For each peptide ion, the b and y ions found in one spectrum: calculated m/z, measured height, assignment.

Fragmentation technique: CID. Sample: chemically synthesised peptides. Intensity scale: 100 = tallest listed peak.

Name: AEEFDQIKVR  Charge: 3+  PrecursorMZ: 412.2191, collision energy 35
201.087	12	b2+
330.130	2	b3+
379.730	3	y6++
453.264	15	y7++
517.785	100	y8++
582.306	4	y9++

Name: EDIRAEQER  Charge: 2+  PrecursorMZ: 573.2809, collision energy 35
432.220	2	y3+
451.246	100	y7++
508.760	5	y8++
632.300	2	y5+
714.342	2	b6+
971.443	2	b8+

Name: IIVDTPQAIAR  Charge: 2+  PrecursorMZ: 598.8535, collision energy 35
175.119	1	y1+
227.175	30	b2+
246.156	12	y2+
279.672	2	y5++
326.244	12	b3+
328.198	6	y6++
359.240	4	y3+
378.722	4	y7++
430.277	5	y4+
436.235	4	y8++
441.271	12	b4+
485.769	44	y9++
542.318	86	b5+
558.336	8	y5+
639.371	2	b6+
655.389	49	y6+
756.436	18	y7+
767.430	5	b7+
838.467	5	b8+
871.463	44	y8+
951.551	21	b9+
970.532	100	y9+
1022.588	3	b10+
1083.616	2	y10+

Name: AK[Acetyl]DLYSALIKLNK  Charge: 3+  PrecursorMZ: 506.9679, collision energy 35
242.150	11	b2+
261.156	1	y2+
357.177	6	b3+
360.682	1	b6++
364.755	2	y6++
374.240	3	y3+
400.274	3	y7++
443.790	3	y8++
470.261	4	b4+
502.335	1	y4+
525.321	8	y9++
581.863	10	y10++
615.419	3	y5+
629.874	2	b11++
639.377	100	y11++
686.895	3	b12++
720.356	6	b6+
724.430	4	y12++
728.503	3	y6+
791.393	3	b7+
799.540	4	y7+
886.572	2	y8+
1017.562	2	b9+